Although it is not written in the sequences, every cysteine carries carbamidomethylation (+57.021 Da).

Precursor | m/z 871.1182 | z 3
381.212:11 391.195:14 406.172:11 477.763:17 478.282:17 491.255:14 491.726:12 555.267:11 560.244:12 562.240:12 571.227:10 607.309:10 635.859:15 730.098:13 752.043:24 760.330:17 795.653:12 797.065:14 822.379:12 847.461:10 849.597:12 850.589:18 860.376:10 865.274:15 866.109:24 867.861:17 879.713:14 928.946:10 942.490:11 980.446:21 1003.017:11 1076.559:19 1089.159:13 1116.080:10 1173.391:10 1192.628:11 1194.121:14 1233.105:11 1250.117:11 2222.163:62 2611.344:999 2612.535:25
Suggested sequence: INYAGLGKHEEETVDKVSFIAYK (confidence 90%)
Monoisotopic mass: 2610.3330 Da
Share of listed intensity explained: 69%
Protein: Membrane protein insertase YidC (yidC, A5FHA5)
Protein positions: 254-276
Residues the ladder does not order: I1-N2, A4-H9, T13-D15, K16-V17, S18-I20, A21-Y22
Labelled peaks:
y3+: 381.21
b3+: 391.20
b9++: 477.76
y8++: 478.28
y11++: 635.86
b17++: 942.49
b20++: 1116.08
y21++: 1192.63
b22++: 1233.11
parent+: 2611.34

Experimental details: Taxon: Flavobacterium johnsoniae. Enzyme used for proteolysis: trypsin. These spectra were measured on timsTOF Pro.